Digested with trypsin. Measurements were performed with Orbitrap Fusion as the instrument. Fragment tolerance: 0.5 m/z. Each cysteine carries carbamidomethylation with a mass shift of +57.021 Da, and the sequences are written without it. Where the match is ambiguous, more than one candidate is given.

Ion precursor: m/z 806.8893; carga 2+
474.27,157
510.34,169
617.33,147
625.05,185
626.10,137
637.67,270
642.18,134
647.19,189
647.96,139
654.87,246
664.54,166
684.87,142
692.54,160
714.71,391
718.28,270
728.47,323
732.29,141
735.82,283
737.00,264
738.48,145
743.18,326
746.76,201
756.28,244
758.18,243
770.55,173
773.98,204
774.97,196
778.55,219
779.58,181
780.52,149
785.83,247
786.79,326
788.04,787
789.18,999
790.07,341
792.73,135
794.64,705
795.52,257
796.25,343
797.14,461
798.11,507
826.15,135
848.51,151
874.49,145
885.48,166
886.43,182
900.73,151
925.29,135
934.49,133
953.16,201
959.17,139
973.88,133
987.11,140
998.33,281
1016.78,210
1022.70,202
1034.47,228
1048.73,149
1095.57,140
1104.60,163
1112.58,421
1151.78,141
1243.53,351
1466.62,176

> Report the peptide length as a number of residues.
It contains 14 residues.

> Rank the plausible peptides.
ALNAMNLEMDSLYK - 99%

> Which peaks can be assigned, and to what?
798.11 precursor-H2O 2+
1112.58 y9
714.71 y12 2+
1243.53 y10
728.47 b7
998.33 y8
756.28 y6
625.05 y5
1466.62 b13
510.34 y4
885.48 y7

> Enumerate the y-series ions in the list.
y4, y5, y6, y7, y8, y9, y10 and y12.